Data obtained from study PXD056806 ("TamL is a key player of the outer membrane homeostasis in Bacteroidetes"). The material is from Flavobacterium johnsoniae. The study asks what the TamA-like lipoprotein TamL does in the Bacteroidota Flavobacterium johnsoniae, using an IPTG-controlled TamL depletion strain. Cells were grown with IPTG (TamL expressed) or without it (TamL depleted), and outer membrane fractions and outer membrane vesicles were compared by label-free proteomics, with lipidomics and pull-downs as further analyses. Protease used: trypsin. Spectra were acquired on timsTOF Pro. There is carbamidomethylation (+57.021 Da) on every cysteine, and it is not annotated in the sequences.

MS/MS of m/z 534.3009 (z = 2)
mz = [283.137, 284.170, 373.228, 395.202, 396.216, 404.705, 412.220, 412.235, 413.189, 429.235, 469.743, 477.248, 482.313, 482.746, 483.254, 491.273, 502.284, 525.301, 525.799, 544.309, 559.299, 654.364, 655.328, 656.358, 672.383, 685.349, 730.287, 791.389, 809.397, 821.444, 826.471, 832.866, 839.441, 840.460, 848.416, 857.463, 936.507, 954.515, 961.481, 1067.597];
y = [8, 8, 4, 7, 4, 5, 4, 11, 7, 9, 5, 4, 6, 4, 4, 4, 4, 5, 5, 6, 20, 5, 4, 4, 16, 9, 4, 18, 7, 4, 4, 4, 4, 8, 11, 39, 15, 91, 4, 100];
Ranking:
1. LPGQLFQHK: almost certain
Modified residues: none; Chemical formula: C50H78N14O12; Calculated monoisotopic mass: 1066.5924 Da; Precursor error: -4.8 ppm; Cleavages seen: 5 of 8; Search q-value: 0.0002
Annotation:
- precursor, 1067.597
- y8, 954.515
- y7, 857.463
- y4, 559.299
- y5, 672.383
- y7(2+), 429.235
- y2, 284.170
- y3-17, 395.202
- precursor-18(2+)+i, 525.799
- precursor-18(2+), 525.301